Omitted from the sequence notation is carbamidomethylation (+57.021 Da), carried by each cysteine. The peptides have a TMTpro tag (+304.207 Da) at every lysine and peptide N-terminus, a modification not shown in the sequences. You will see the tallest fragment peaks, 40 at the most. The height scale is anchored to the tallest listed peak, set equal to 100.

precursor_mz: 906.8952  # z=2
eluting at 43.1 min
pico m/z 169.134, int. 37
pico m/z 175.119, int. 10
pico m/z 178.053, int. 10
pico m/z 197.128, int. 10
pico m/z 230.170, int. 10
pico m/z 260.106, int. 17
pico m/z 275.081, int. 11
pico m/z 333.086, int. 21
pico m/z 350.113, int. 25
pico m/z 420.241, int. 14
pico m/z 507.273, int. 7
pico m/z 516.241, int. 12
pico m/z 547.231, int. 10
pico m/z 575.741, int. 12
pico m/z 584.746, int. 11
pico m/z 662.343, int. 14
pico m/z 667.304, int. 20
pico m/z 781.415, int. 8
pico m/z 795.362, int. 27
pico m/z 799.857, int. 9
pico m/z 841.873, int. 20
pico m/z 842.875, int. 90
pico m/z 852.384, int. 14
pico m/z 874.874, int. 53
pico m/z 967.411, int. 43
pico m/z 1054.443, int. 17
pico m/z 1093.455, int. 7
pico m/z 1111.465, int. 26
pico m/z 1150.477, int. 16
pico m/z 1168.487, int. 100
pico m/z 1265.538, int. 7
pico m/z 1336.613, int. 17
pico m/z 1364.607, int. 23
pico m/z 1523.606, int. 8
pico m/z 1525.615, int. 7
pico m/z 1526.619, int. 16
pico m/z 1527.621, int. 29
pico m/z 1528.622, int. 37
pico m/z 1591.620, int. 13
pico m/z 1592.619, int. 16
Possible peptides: {"DSCQGDSGGPVVCNG": "99%"}
Share of listed intensity explained: 54%; Observed mass: 1811.776 Da
Marked peaks: 169.13 internal PV-CO | 197.13 internal PV | 260.11 internal VC | 275.08 internal CN | 333.09 y3-NH3 | 350.11 y3 | 420.24 b1 | 507.27 b2 | 667.30 b3 | 795.36 b4 | 852.38 b5 | 967.41 b6 | 1054.44 b7 | 1093.46 b8-H2O | 1111.47 b8 | 1150.48 b9-H2O | 1168.49 b9 | 1265.54 b10 | 1336.61 a11 | 1364.61 b11

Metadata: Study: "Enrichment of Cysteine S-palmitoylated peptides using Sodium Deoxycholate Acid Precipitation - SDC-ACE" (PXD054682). Species listed for the study: Acyrthosiphon pisum and Mus musculus. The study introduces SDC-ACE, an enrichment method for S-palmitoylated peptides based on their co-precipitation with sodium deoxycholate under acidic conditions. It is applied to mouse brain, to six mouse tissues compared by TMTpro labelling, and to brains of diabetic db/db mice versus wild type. Sample conditions: material: tissue membrane protein fraction (pooled TMT mix of six tissues); tmt channels: kidney, heart, brain, liver, brown adipose tissue, white adipose tissue (2 replicates each), tissue mixture; extract: SDC-ACE enriched de-palmitoylated peptides; method: TMTpro labelling, high pH RP fractionation, Orbitrap Exploris 480, HCD; fraction: high pH fraction 04. Enzymatic digestion was performed using trypsin. These are HCD spectra.